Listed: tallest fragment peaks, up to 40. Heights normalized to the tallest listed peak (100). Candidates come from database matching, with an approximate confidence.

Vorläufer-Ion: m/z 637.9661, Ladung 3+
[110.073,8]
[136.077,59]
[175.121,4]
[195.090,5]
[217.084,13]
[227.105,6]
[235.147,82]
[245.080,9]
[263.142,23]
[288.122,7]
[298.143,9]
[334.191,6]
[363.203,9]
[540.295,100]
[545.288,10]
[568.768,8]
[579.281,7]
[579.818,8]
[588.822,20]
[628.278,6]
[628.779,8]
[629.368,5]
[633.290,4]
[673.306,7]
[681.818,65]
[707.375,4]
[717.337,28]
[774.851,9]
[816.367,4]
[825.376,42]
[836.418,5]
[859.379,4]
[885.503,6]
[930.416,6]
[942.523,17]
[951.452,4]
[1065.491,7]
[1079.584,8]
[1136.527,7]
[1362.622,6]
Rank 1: YVTDAPEANDEKTDSTR (secure)
Modifications: none; Elemental formula: C78H122N22O34; Calculated mass: 1910.8494 Da; Mass error: +14.2 ppm; Share of listed intensity explained: 66%; Bond coverage: 13 of 16; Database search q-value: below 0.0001; Observed mass: 1910.876 Da; Order taken from the database: Y1-V2, T13-D14, S15-T16
Fragment assignments: 136.077 = imm. Y, 175.121 = y1, 217.084 = TD internal, 227.105 = PE internal, 235.147 = a2, 245.080 = DE internal, 263.142 = b2, 288.122 = TDA internal, 298.143 = APE internal, 363.203 = y3, 568.768 = y10²⁺, 579.281 = y5, 633.290 = y11²⁺, 673.306 = y12-NH3²⁺, 681.818 = y12²⁺, 707.375 = y6, 717.337 = y13²⁺, 774.851 = y14²⁺, 816.367 = y15-H2O²⁺, 825.376 = y15²⁺, 836.418 = y7, 951.452 = y8, 1065.491 = y9, 1136.527 = y10, 1362.622 = y12
Probable second peptide in the scan: VPHGGGGVVQNVR [z=2] - 334.191 = b3, 885.503 = y9, 942.523 = y10, 1079.584 = y11

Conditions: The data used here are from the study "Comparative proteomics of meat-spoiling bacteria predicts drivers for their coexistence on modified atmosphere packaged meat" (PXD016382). Sample details: material: bacterial cells; medium: meat simulation medium; time: exponential growth phase. Enzyme used for proteolysis: trypsin. Spectra were acquired by HCD fragmentation; the instrument was Q Exactive HF-X.